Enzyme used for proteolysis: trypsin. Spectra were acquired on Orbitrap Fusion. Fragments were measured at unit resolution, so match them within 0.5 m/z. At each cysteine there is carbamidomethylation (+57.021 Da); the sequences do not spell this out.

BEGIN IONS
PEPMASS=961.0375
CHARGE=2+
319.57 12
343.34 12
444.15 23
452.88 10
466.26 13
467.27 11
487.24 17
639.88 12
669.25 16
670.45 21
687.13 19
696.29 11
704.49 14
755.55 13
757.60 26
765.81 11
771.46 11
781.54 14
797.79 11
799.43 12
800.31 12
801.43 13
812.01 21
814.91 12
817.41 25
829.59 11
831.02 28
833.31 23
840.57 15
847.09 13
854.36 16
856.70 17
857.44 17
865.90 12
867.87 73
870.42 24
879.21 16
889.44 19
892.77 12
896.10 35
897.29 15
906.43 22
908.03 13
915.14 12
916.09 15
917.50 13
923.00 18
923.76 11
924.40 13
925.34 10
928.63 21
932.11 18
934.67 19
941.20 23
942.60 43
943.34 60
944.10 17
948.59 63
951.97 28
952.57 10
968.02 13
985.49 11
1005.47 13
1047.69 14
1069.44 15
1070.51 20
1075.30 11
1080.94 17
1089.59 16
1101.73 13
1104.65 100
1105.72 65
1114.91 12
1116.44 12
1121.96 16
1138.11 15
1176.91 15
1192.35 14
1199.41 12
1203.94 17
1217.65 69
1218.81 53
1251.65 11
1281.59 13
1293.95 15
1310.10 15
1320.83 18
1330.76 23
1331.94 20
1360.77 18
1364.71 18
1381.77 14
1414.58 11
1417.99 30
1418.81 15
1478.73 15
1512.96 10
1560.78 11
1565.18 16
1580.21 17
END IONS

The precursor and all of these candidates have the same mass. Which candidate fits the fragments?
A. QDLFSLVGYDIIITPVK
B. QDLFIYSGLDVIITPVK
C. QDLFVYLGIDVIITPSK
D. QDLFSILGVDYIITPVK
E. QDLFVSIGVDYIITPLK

QDLFSILGVDYIITPVK, option D. b and y ions that find a matching peak: 12 for A, 10 for B, 6 for C, 16 for D and 4 for E.

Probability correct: 99%
Peaks accounted for: 343.34 [y3]; 444.15 [y4]; 670.45 [y6]; 833.31 [y7]; 948.59 [y8]; 1047.69 [y9]; 1104.65 [y10]; 1217.65 [y11]; 1330.76 [y12]; 1417.99 [y13]; 704.49 [b6]; 817.41 [b7]; 1251.65 [b11]; 1364.71 [b12]; 487.24 [b4-NH3]; 799.43 [b7-H2O]; 800.31 [b7-NH3]; 857.44 [b8-NH3]; 1070.51 [b10-H2O]; 1560.78 [b14-H2O]; 951.97 [precursor-H2O^2]; 1105.72 [y10 iso1]; 1218.81 [y11 iso1]; 1331.94 [y12 iso1]; 1418.81 [y13 iso1]